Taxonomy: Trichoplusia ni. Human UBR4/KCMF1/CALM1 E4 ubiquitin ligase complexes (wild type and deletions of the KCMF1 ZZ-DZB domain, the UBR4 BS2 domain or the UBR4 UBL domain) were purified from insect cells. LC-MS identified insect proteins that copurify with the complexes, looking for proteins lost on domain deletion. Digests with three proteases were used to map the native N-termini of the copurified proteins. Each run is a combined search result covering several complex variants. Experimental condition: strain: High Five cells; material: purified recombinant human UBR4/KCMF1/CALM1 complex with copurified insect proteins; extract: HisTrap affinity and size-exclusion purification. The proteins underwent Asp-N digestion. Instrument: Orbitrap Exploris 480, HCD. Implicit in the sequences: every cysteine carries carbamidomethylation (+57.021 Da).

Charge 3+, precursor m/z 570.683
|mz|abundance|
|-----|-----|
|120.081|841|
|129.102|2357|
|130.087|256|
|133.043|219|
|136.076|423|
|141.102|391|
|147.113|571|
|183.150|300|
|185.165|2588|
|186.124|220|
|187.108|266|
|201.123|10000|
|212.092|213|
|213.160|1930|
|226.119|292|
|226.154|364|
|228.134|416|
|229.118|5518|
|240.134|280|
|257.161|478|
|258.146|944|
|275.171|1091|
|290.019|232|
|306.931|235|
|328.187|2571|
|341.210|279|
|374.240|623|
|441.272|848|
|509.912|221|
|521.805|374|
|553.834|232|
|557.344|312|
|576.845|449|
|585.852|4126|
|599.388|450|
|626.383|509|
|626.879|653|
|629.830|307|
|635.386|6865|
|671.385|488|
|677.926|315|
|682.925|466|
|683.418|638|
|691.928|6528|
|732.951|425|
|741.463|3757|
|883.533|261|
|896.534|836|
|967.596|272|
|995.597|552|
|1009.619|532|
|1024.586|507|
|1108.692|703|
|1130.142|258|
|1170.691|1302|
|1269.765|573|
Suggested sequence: DIVLVGGSTRIPKVQK - tentative, 50% or DLVLVGGSTRIPKVQK - tentative, 50%
I/L variants: identical fragment masses.
Observed mass: 1709.027 Da
Annotation for the first candidate: 147.113 y1, 275.171 y2, 374.240 y3, 599.388 y5, 557.344 y10++, 1170.691 y11, 585.852 y11++, 1269.765 y12, 635.386 y12++, 691.928 y13++, 741.463 y14++, 229.118 b2, 328.187 b3, 441.272 b4, 129.102 y1-H2O, 130.087 y1-NH3, 257.161 y2-H2O, 258.146 y2-NH3, 576.845 y11-H2O++, 626.383 y12-H2O++, 626.879 y12-NH3++, 682.925 y13-H2O++, 683.418 y13-NH3++, 732.951 y14-NH3++, 201.123 a2, 185.165 int. IV-CO, 213.160 int. IV, 226.154 int. PK, 228.134 int. VQ